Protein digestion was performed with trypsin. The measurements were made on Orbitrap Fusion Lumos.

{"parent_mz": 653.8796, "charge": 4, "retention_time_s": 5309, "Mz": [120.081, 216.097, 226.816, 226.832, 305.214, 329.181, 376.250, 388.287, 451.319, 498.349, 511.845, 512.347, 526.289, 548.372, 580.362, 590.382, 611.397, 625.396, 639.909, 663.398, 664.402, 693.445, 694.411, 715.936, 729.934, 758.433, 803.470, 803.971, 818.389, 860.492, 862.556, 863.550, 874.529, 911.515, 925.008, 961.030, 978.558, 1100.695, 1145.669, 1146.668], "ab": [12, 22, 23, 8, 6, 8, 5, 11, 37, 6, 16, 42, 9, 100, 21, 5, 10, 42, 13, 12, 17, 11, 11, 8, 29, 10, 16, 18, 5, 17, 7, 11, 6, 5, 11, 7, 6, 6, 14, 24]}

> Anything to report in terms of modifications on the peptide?
Yes: a TMTpro tag on the N-terminus and a TMTpro tag on K17.

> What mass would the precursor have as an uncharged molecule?
2611.489 Da; that is (m/z − 1.00728) times 4.

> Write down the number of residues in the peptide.
A total of 17 residues.

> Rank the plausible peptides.
(+304.21)-VLFEDRLPLAFNEALEK(+304.21)
Est. probability: 0.99

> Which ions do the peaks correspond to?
{"y1": 451.319, "y2": 580.362, "y3": 693.445, "b9(2+)": 694.411, "b10(2+)": 729.934, "b11(2+)": 803.470, "b12(2+)": 860.492, "b13(2+)": 925.008, "immonium F": 120.081, "cleaved tag": 305.214, "b11(2+) M+1": 803.971}

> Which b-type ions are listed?
b9, b10, b11, b12 and b13.

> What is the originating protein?
Ppx protein (ppx, Q6MMU8), residues 51 to 67.

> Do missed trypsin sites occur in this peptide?
Missed sites: 1, after R6.